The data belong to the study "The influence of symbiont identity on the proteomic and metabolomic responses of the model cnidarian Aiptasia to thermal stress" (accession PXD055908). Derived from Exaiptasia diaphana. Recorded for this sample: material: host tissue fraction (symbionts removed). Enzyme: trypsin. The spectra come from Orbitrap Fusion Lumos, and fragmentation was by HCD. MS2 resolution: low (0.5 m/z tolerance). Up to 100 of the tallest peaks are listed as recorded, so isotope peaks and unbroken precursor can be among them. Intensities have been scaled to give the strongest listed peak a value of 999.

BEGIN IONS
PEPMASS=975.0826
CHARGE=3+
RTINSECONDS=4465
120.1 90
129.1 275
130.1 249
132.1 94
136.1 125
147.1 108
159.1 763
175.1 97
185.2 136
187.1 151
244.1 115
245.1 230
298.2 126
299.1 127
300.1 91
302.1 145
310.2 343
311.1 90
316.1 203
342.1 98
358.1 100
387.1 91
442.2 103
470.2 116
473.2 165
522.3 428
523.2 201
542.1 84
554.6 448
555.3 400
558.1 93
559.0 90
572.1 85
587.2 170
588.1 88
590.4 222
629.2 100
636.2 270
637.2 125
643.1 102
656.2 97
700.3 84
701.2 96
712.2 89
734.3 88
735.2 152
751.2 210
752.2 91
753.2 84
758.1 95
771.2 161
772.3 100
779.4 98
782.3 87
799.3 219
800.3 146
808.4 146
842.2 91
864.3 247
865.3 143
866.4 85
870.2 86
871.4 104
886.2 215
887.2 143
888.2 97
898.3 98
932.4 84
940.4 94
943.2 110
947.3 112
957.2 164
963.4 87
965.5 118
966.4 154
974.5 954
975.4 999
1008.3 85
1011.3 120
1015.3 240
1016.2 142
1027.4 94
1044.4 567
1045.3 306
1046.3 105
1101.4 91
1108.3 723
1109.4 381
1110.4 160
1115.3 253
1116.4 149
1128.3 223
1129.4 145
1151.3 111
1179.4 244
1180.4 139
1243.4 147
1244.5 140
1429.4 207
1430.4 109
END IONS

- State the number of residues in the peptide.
  Its length is 24 residues.

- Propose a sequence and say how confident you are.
  KPEDWDDEIDGEWEAPM(+15.99)IDNPDYK, probability 0.99

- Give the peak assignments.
  Imm-W at 159.1, y9 at 1108.3, y9++ at 554.6, y4 at 522.3, y9 iso1 at 1109.4, y2 at 310.2, y5 at 636.2, y7 at 864.3, y10 at 1179.4, b8 at 1015.3, b9 at 1128.3, b7 at 886.2, y6 at 751.2, b12 at 1429.4, y4 iso1 at 523.2, b6 at 771.2, b10 at 1243.4, b13++ at 808.4, b9 iso1 at 1129.4, b7 iso1 at 887.2, y7 iso1 at 865.3, b8 iso1 at 1016.2, b10 iso1 at 1244.5, y10 iso1 at 1180.4, Imm-Y at 136.1, y5 iso1 at 637.2, y8 at 1011.3, b4 at 470.2, b12 iso1 at 1430.4, y1 at 147.1, b6 iso1 at 772.3, y15++ at 898.3, b5 at 656.2, y6 iso1 at 752.2